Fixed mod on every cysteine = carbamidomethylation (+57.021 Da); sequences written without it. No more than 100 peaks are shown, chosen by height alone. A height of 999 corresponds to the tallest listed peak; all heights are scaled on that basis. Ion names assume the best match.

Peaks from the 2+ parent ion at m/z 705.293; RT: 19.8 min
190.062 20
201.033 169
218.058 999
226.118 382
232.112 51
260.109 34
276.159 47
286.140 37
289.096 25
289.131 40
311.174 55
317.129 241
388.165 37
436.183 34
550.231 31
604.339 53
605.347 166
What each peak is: y2 (276.159) | y3 (436.183) | y4 (550.231) | b2 (218.058) | b3 (317.129) | b4 (388.165) | a2 (190.062) | a3 (289.131) | internal-CV-CO (232.112) | internal-CV (260.109) | internal-VAD (286.140)
Best hit: GCVADQSAANCEK
Conf.: 99%
PTMs: only the fixed ones
Formula: C53H88N18O23S2
Cleavages seen: 6 of 12
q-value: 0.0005
Source protein: Albumin (ALB, P49064)
Residues: 76-88

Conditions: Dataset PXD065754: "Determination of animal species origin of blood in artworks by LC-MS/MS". Conditions of this sample: extract: tryptic peptide digest. Proteins were subjected to digestion with trypsin. The spectra were recorded on timsTOF HT.